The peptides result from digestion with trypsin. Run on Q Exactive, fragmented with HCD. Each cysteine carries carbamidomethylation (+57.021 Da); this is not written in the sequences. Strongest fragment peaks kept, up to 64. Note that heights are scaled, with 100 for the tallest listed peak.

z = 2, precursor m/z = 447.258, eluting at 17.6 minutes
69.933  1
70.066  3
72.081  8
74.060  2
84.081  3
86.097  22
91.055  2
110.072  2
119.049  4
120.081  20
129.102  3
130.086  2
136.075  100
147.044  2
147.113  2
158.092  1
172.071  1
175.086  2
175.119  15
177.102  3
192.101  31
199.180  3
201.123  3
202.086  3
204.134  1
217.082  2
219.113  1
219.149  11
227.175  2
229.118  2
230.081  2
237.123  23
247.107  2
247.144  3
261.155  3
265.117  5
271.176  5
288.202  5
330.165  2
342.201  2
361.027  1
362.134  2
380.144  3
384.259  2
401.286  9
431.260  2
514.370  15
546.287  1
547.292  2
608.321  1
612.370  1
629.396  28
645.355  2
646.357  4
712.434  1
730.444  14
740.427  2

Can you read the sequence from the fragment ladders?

In neutral form, the 2+ precursor at m/z 447.258 has a mass of 892.501 Da.

y ions in order from the C-terminus, measured from water plus a proton (19.018):
y1 175.119: +156.101 = R
y2 288.202: +113.083 = L/I
y3 401.286: +113.084 = L/I
y4 514.370: +113.084 = L/I
y5 629.396: +115.026 = D
y6 730.444: +101.048 = T
What is left from the last y ion to MH+: 163.06 = Y

From a start of one proton (1.007), the b ions read from the N-terminal end:
b2 265.117: +264.110 = a gap that could be T + Y
b3 380.144: +115.027 = D

The peptide that matches is YTDIILR, with a calculated mass of 892.502 Da. These steps cannot tell L from I.

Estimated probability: 99%
Fragment assignments: 74.060 [imm. T]; 86.097 [imm. L/I]; 136.075 [imm. Y]; 158.092 [y1-NH3]; 175.119 [y1]; 199.180 [int(II-CO)]; 201.123 [int(DI-CO)]; 217.082 [int(TD)]; 227.175 [int(II)]; 229.118 [int(DI)]; 237.123 [a2]; 247.107 [b2-H2O]; 265.117 [b2]; 271.176 [y2-NH3]; 288.202 [y2]; 330.165 [int(TDI)]; 342.201 [int(DII)]; 362.134 [b3-H2O]; 380.144 [b3]; 384.259 [y3-NH3]; 401.286 [y3]; 514.370 [y4]; 612.370 [y5-NH3]; 629.396 [y5]; 712.434 [y6-H2O]; 730.444 [y6]